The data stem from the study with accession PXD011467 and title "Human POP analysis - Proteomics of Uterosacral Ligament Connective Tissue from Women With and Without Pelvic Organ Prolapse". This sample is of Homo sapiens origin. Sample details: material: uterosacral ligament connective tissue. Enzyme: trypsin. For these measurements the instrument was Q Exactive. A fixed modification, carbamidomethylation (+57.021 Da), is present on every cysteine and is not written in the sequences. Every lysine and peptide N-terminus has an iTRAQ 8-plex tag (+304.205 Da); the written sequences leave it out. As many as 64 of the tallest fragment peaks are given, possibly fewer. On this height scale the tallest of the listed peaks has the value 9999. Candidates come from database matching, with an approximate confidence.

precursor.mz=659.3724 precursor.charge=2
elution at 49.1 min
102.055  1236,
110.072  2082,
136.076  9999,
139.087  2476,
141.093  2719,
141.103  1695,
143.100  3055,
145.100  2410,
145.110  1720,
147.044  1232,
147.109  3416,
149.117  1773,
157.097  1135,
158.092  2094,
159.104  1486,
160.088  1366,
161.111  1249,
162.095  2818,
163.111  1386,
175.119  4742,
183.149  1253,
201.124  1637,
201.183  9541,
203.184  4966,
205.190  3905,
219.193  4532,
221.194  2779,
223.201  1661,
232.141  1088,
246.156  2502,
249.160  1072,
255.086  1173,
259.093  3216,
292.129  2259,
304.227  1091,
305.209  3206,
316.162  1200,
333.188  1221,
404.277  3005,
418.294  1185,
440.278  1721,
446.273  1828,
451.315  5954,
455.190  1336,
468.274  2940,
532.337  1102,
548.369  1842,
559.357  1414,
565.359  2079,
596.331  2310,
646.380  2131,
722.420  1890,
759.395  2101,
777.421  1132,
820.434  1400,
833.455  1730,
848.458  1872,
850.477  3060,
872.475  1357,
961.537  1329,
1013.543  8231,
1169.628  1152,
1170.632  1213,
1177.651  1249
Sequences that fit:
  YQYLLTGR (99%)
Theoretical neutral mass: 1316.7395 Da; Precursor error: -7.0 ppm; Intensity explained: 26%; Cleavages seen: 7 of 7; From protein: Metalloproteinase inhibitor 3 (TIMP3, P35625); Residues the ladder does not order: none
Labelled peaks: 136.076 Imm-Y; 158.092 y1-NH3; 175.119 y1; 232.141 y2; 316.162 y3-NH3; 333.188 y3; 440.278 a1; 446.273 y4; 468.274 b1; 559.357 y5; 596.331 b2; 722.420 y6; 759.395 b3; 833.455 y7-NH3; 850.477 y7; 872.475 b4